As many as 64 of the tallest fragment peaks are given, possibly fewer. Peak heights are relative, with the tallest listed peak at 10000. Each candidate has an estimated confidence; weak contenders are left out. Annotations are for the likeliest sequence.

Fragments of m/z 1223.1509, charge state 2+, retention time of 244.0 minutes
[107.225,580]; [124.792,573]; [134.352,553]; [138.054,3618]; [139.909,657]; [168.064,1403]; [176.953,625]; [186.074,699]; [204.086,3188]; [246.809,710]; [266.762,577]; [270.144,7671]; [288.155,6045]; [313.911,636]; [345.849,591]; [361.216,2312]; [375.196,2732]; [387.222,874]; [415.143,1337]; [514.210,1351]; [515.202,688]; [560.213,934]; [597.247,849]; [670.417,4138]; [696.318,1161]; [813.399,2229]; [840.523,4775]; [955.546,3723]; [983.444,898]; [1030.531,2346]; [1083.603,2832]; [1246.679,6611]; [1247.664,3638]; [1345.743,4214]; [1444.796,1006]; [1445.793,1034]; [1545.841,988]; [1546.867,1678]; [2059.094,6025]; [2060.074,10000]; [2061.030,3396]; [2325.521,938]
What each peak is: 270.144 (b3-H2O), 288.155 (b3), 361.216 (y3), 387.222 (b4), 415.143 (internal PSDD), 514.210 (internal PSDDV), 670.417 (y6), 840.523 (y8), 955.546 (y9), 983.444 (b10-H2O), 1083.603 (y10), 1246.679 (y11), 1345.743 (y12), 1444.796 (y13), 1445.793 (y13 isotope), 1545.841 (y14), 2059.094 (y19)
Leading candidate: STVVPSDDVTVVYQN[Deamidated]GLPVISVR
Assignment confidence: 99%
Modified residues: deamidation on N15 | Backbone bonds with an ion: 11 of 22 | From protein: Calcium uniporter protein, mitochondrial (MCU, Q8NE86) | Residues: 67-89 | Precursor neutral mass: 2444.287 Da | Residues the ladder does not order: S1-V3, P5-V9, G16-L17, P18-I20, S21-R23

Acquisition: Species of origin: Homo sapiens. Sample conditions: fraction: 09. Fragmentation = HCD.